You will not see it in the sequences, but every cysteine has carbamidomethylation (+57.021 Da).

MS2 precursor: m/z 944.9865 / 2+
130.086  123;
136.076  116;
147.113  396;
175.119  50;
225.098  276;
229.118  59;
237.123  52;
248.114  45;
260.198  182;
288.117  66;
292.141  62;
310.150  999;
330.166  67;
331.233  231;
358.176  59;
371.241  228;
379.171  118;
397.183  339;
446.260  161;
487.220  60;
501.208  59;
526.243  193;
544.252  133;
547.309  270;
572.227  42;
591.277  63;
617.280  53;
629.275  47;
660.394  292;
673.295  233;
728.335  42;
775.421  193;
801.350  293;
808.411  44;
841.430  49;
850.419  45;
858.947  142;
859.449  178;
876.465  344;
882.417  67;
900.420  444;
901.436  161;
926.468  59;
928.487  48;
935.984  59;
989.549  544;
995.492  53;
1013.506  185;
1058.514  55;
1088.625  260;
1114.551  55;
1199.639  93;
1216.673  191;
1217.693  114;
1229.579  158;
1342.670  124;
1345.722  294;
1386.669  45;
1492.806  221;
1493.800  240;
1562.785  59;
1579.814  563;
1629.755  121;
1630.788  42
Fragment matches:
147.113 y1
260.198 y2
331.233 y3
446.260 y4
547.309 y5
660.394 y6
775.421 y7
876.465 y8
989.549 y9
1088.625 y10
1216.673 y11
1345.722 y12
1492.806 y13
1579.814 y14
858.947 y15^2
310.150 b3
397.183 b4
544.252 b5
673.295 b6
801.350 b7
900.420 b8
1013.506 b9
1114.551 b10
1229.579 b11
1342.670 b12
1629.755 b15
130.086 y1-17
859.449 y8-17
1199.639 y11-17
1562.785 y14-17
850.419 y15-17^2
292.141 b3-18
379.171 b4-18
526.243 b5-18
882.417 b8-18
995.492 b9-18
935.984 p-18^2
225.098 int. HS
229.118 int. DI
288.117 int. TDA
330.166 int. LTD
501.208 int. HSFE
1493.800 y13 isotope
Interpretation: TAHSFEQVLTDITDAIK
Est. probability: 0.99
Alternatives: none
Modifications: none | Monoisotopic mass: 1887.9578 Da | Precursor error: +0.3 ppm | Cleavages seen: 15 of 16 | From protein: Serine/threonine-protein kinase DCLK1 (Dclk1, Q9JLM8) | Protein's organism: Mus musculus | Neutral mass: 1887.958 Da

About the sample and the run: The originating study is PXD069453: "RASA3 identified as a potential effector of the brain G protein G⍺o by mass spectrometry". Sample organism: Mus musculus. Experimental condition: material: whole brain lysate immunoprecipitate; treatment: control IgG IP; extract: gel plug in-gel tryptic digest. enzyme=trypsin. Spectra from Q Exactive Plus.